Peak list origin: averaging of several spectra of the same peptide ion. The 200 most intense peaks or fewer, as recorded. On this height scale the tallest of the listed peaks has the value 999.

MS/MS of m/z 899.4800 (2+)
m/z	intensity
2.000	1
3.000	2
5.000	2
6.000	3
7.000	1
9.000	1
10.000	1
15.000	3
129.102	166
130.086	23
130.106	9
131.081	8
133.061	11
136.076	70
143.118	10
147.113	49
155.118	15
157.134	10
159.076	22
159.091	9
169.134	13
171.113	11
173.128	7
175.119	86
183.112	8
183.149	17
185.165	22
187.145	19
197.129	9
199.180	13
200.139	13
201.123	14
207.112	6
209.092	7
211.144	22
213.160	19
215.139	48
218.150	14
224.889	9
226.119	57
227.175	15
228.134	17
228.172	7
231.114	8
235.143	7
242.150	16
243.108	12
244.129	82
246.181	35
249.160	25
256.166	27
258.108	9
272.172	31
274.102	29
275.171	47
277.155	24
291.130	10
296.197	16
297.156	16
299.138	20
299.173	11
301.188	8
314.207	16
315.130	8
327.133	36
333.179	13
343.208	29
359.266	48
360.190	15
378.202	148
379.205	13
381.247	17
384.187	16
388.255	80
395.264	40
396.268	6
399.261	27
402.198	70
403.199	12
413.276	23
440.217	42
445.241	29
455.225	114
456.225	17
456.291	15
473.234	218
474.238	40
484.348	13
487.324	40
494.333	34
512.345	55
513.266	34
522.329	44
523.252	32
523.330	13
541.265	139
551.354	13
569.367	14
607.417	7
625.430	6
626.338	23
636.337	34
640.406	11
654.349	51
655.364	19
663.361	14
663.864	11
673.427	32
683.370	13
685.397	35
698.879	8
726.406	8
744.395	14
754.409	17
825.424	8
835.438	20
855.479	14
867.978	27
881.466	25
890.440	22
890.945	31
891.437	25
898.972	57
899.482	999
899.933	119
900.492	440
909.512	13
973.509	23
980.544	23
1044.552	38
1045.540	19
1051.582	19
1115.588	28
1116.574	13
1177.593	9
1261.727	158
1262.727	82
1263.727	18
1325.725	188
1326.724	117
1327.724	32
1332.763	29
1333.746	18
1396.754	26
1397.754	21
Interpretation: SADKAPLAAEAM(ox)GIIAPR
Confidence in the match: very strong
Calculated monoisotopic mass: 1796.9455 Da
Backbone bonds with an ion: 12 of 17
From protein: Acetyl-coenzyme A carboxylase carboxyl transferase subunit alpha (accA, P0ABD5)
Taxon: Escherichia coli
Peaks accounted for: 175.119: y1; 272.172: y2; 343.208: y3; 456.291: y4; 973.509: y9; 1044.552: y10; 1115.588: y11; 1325.725: y13; 663.361: y13^2+; 1396.754: y14; 698.879: y14^2+; 159.076: b2; 274.102: b3; 402.198: b4; 473.234: b5; 683.370: b7; 754.409: b8; 513.266: b11^2+; 909.512: y9-CH4SO; 980.544: y10-CH4SO; 1051.582: y11-CH4SO; 1261.727: y13-CH4SO; 1332.763: y14-CH4SO; 384.187: b4-H2O; 455.225: b5-H2O; 131.081: a2; 445.241: a5; 726.406: a8; 899.482: p^2+; 256.166: int. LAA; 395.264: int. IIAP; 396.268: int. IIAP isotope; 403.199: b4 isotope; 456.225: b5-H2O isotope; 474.238: b5 isotope; 663.864: y13^2+ isotope; 1045.540: y10 isotope; 1116.574: y11 isotope; 1262.727: y13-CH4SO isotope; 1263.727: y13-CH4SO 2nd isotope; 1326.724: y13 isotope; 1327.724: y13 2nd isotope; 1333.746: y14-CH4SO isotope; 1397.754: y14 isotope

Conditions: The sample is from Escherichia coli. Acquired with HCD fragmentation.